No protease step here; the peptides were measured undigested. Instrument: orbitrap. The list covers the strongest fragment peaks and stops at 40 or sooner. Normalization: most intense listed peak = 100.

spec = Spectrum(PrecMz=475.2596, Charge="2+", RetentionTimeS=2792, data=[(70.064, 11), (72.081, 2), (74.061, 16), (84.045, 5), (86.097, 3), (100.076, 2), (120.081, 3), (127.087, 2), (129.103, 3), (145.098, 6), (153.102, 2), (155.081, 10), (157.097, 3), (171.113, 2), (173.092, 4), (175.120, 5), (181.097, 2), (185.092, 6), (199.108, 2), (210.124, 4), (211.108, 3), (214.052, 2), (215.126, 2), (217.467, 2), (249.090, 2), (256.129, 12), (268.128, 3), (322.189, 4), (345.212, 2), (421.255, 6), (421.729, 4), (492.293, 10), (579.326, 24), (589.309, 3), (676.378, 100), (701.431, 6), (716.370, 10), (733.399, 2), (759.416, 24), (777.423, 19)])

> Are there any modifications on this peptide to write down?
No modification to report.

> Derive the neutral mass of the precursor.
948.505 Da [(m/z − 1.00728) × 2].

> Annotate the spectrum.
y1+ +R	175.120
y2+ +F	322.189
y3+ +V	421.255
y4+ +A	492.293
y5+ +S	579.326
y6+ +P	676.378
y7+ +T	777.423
b2+ +AT	173.092
y7-H2O+	759.416
b2-H2O+	155.081
b3-H2O+	256.129
a2+	145.098
internal-PS-CO	157.097
internal-AV	171.113
internal-TP-H2O	181.097
internal-PS	185.092
internal-TP	199.108
Imm-P	70.064
Imm-V	72.081
Imm-T	74.061
Imm-F	120.081

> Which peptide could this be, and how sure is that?
ATTPSAVFR
Confidence in the match: 99%

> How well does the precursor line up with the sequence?
theoretical_mz=475.2587; error=+1.9 ppm.